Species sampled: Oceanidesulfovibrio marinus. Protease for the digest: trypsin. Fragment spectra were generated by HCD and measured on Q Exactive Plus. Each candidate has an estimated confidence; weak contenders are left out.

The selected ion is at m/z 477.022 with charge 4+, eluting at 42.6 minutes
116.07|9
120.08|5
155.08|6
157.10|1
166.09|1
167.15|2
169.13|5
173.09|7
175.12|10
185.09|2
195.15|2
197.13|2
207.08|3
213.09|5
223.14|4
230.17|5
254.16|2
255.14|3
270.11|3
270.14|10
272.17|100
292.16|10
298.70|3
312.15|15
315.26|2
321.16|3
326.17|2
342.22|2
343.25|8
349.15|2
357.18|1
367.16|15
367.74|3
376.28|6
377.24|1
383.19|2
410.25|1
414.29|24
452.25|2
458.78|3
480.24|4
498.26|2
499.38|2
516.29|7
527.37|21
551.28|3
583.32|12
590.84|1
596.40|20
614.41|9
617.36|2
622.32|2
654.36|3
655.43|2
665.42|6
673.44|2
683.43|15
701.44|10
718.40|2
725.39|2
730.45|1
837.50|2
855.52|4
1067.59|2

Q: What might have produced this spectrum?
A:
1. (+229.16)-IAISSPGPDLAAPVDPR | 99%

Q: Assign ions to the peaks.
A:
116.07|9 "unassigned"
120.08|5 "unassigned"
155.08|6 "int(PG)"
157.10|1 "int(SP-28)"
166.09|1 "unassigned"
167.15|2 "unassigned"
169.13|5 "int(PV-28)"
173.09|7 "unassigned"
175.12|10 "y1"
185.09|2 "int(SP)"
195.15|2 "unassigned"
197.13|2 "int(PV)"
207.08|3 "unassigned"
213.09|5 "int(PD)"
223.14|4 "unassigned"
230.17|5 "whole tag"
254.16|2 "y2-18"
255.14|3 "y2-17"
270.11|3 "int(GPD)"
270.14|10 "unassigned"
272.17|100 "y2"
292.16|10 "y5^2+"
298.70|3 "unassigned"
312.15|15 "int(PVD)"
315.26|2 "a1"
321.16|3 "unassigned"
326.17|2 "int(PDL)"
342.22|2 "unassigned"
343.25|8 "b1"
349.15|2 "unassigned"
357.18|1 "unassigned"
367.16|15 "int(PGPD)"
367.74|3 "unassigned"
376.28|6 "unassigned"
377.24|1 "unassigned"
383.19|2 "int(GPDL)"
410.25|1 "unassigned"
414.29|24 "b2"
452.25|2 "unassigned"
458.78|3 "unassigned"
480.24|4 "int(PGPDL)"
498.26|2 "unassigned"
499.38|2 "a3"
516.29|7 "unassigned"
527.37|21 "b3"
551.28|3 "int(PGPDLA)"
583.32|12 "y5"
590.84|1 "unassigned"
596.40|20 "b4-18"
614.41|9 "b4"
617.36|2 "unassigned"
622.32|2 "unassigned"
654.36|3 "y6"
655.43|2 "unassigned"
665.42|6 "unassigned"
673.44|2 "a5"
683.43|15 "b5-18"
701.44|10 "b5"
718.40|2 "unassigned"
725.39|2 "y7"
730.45|1 "unassigned"
837.50|2 "b7-18"
855.52|4 "b7"
1067.59|2 "b9"